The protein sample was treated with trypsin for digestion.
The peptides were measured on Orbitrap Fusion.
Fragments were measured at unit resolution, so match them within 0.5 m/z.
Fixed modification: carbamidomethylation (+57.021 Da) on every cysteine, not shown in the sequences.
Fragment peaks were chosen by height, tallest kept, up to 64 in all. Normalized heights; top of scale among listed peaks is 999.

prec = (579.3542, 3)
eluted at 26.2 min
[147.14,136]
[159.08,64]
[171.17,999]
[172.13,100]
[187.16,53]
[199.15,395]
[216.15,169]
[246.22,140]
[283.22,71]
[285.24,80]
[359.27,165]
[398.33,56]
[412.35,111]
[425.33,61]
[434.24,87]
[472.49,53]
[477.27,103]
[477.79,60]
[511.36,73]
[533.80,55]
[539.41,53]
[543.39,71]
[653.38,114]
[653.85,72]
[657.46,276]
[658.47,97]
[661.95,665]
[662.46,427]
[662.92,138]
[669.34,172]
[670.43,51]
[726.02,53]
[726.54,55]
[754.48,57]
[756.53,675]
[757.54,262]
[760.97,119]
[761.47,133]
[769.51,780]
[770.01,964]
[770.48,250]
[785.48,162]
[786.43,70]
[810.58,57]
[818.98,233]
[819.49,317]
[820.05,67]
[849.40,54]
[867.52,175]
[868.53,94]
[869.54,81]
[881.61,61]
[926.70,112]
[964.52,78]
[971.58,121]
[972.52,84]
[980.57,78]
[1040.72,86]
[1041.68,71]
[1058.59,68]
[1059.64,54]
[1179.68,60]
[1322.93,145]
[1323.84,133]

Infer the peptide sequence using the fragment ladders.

Converting the precursor at m/z 579.3542 (3+) to neutral mass gives 1735.041 Da.

y ions in order from the C-terminus, measured from water plus a proton (19.018):
y1 147.14: +128.12 = K/Q
y2 246.22: +99.08 = V
y3 359.27: +113.05 = L/I
y4 472.49: +113.22 = L/I
y5 543.39: +70.90 = A
y6 657.46: +114.07 = N
y7 756.53: +99.07 = V
y9 926.70: +170.17 = maybe A + V, or G + L/I; order not shown
y10 1040.72: +114.02 = N
y? 1322.93: +282.21 = an unassigned stretch
The gap from the last y ion to the whole peptide (MH+) is 413.12, which corresponds to an unassigned stretch

Take a proton (1.007) as the start and read the b series from the N-terminus:
b2 199.15: +198.14 = maybe P + T, or V + V; order not shown
b? 511.36: +312.21 = tentatively R + R
b? 867.52: +356.16 = an unassigned stretch
b? 980.57: +113.05 = L/I

b 199.15 plus y 1322.93 differs from the neutral mass plus two protons by 214.98 = maybe K/Q + S, or N + T; order not shown
b 511.36 plus y 1322.93 differs from the neutral mass plus two protons by 97.23 = P
b 511.36 plus y 1040.72 differs from the neutral mass plus two protons by 184.98 = maybe A + N, or G + K/Q; order not shown
b 867.52 plus y 926.70 differs from the neutral mass plus two protons by 57.16 = G

Putting the steps together: <198.14><214.98>P<184.98>NGLVNALLV(K/Q). This is not a full sequence. L stands for leucine or isoleucine, which have the same mass.

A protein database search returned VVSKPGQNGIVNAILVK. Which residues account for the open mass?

VV weighs 198.137, for the gap of 198.14.
SK weighs 215.127, for the gap of 214.98.
GQ weighs 185.080, for the gap of 184.98.
Its calculated mass is 1735.036 Da, and the precursor gives 1735.041.

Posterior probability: 0.99
Explained peaks:
171.17  a2
769.51  y15(2+)
756.53  y7
661.95  y13(2+)
199.15  b2
819.49  y16(2+)
657.46  y6
757.54  y7 isotope
867.52  b9
359.27  y3
1322.93  y13
246.22  y2
147.14  y1
1323.84  y13 isotope
926.70  y9
658.47  y6 isotope
868.53  b9 isotope
434.24  b9(2+)
1040.72  y10
980.57  b10
511.36  b5
543.39  y5
1041.68  y10 isotope
425.33  b9-H2O(2+)
849.40  b9-H2O
726.02  y14(2+)
472.49  y4